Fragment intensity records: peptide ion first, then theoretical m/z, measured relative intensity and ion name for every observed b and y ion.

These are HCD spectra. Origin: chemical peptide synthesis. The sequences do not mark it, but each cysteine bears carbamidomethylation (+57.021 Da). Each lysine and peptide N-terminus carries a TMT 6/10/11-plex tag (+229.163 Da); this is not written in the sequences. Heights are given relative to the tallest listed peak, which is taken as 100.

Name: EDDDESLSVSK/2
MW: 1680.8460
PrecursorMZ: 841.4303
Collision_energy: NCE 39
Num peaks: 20
359.213 45 b1
376.276 65 y1
463.308 100 y2
474.240 67 b2
562.376 27 y3
589.267 70 b3
649.408 48 y4
704.294 77 b4
762.492 14 y5
833.336 31 b5
849.524 23 y6
920.368 34 b6
978.567 20 y7
1033.452 18 b7
1093.594 13 y8
1120.484 22 b8
1208.621 8 y9
1219.553 8 b9
1306.585 4 b10
1323.648 5 y10

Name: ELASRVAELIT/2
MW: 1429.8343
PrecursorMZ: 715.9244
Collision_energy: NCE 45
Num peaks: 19
120.066 4 y1
233.150 5 y2
359.213 51 b1
393.737 28 b5²⁺
443.271 6 b6²⁺
472.297 30 b2
478.790 13 b7²⁺
543.311 100 b8²⁺
599.853 8 b9²⁺
630.366 20 b4
656.395 2 b10²⁺
786.467 2 b5
801.483 2 y7
888.515 1 y8
956.573 2 b7
959.552 3 y9
1072.636 5 y10
1085.615 9 b8
1198.699 1 b9

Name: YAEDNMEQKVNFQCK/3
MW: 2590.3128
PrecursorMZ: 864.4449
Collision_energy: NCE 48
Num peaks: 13
376.276 48 y1
393.234 100 b1
464.271 45 b2
536.306 33 y2
593.313 30 b3
664.365 14 y3
708.340 86 b4
811.433 9 y4
822.383 41 b5
953.424 16 b6
1024.545 6 y6
1082.466 12 b7
1210.525 9 b8

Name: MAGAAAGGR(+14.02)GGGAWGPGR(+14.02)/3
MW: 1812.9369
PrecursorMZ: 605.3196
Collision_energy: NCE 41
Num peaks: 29
172.108 83 y3²⁺
189.135 100 y1
246.156 4 y2
343.209 11 y3
361.211 42 b1
400.230 39 y4
432.248 22 b2
489.269 27 b3
493.774 6 b9²⁺
499.768 4 y10²⁺
556.789 4 y12²⁺
560.306 52 b4
579.306 5 b12²⁺
586.310 25 y5
592.308 5 y13²⁺
614.825 26 b13²⁺
631.344 57 b5
657.347 8 y6
691.855 13 y16²⁺
702.381 19 b6
707.864 24 b14²⁺
714.368 17 y7
727.374 37 y17²⁺
736.375 31 b15²⁺
759.402 21 b7
771.390 20 y8
813.412 11 b17²⁺
816.424 14 b8
828.411 85 y9

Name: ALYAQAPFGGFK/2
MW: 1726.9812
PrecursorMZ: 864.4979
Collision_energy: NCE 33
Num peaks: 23
301.207 51 b1
376.276 28 y1
414.291 63 b2
441.258 3 y6²⁺
523.344 9 y2
577.355 47 b3
580.366 12 y3
637.387 20 y4
648.392 37 b4
776.450 56 b5
784.456 6 y5
847.488 61 b6
881.508 100 y6
944.540 1 b7
952.545 29 y7
1080.604 11 y8
1091.609 4 b8
1148.630 2 b9
1151.641 17 y9
1205.652 2 b10
1314.704 11 y10
1352.720 2 b11
1427.788 5 y11

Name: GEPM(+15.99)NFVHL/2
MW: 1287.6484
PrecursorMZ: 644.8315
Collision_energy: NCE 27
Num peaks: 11
269.161 100 y2
368.229 10 y3
388.692 1 y6²⁺
416.234 14 b2
515.298 2 y4
579.284 60 b8²⁺
660.322 5 b4
774.365 9 b5
873.429 3 y7
921.434 14 b6
1020.502 41 b7

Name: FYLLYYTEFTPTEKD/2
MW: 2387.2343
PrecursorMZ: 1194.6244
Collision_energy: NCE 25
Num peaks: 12
377.239 1 b1
491.303 1 y2
540.302 1 b2
653.386 3 b3
766.470 5 b4
818.446 5 y5
919.493 2 y6
929.533 3 b5
1066.562 2 y7
1092.597 2 b6
1128.106 1 b14²⁺
1195.604 100 y8

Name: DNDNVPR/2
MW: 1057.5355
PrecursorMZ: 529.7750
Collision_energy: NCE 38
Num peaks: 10
175.119 45 y1
272.172 41 y2
345.197 28 b1
371.240 10 y3
459.240 7 b2
485.283 100 y4
574.267 93 b3
688.310 79 b4
714.353 38 y6
787.378 45 b5

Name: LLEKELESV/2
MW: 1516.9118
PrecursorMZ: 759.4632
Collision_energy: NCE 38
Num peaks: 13
118.086 3 y1
205.118 6 y2
343.254 74 b1
456.338 39 b2
471.823 15 b4²⁺
536.344 82 b5²⁺
585.381 33 b3
592.886 51 b6²⁺
657.408 100 b7²⁺
700.924 27 b8²⁺
933.545 14 y6
1062.588 10 y7
1175.672 22 y8

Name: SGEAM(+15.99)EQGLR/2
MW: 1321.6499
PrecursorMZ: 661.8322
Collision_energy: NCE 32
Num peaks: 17
175.119 75 y1
288.203 6 y2
317.202 29 b1
345.224 8 y3
374.224 11 b2
473.283 100 y4
503.266 62 b3
574.303 35 b4
602.326 10 y5
721.339 22 b5
820.398 24 y7
850.381 42 b6
949.441 7 y8
978.440 27 b7
1006.462 22 y9
1035.461 26 b8
1148.546 21 b9

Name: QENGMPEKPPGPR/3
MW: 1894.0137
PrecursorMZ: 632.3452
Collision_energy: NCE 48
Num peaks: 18
175.119 39 y1
262.153 2 y5²⁺
272.172 17 y2
329.193 11 y3
358.229 83 b1
426.246 33 y4
440.782 12 y6²⁺
487.271 59 b2
523.299 100 y5
553.830 16 y8²⁺
601.314 49 b3
658.336 92 b4
789.376 30 b5
880.557 9 y6
1009.599 3 y7
1015.472 8 b7
1106.652 24 y8
1294.714 2 y10

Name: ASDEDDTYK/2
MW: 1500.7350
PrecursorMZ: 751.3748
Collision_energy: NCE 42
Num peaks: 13
301.207 75 b1
376.276 91 y1
388.239 22 b2
503.266 100 b3
539.339 36 y2
632.309 15 b4
640.387 82 y3
747.336 65 b5
755.414 24 y4
862.363 90 b6
963.410 26 b7
999.483 21 y6
1201.542 16 y8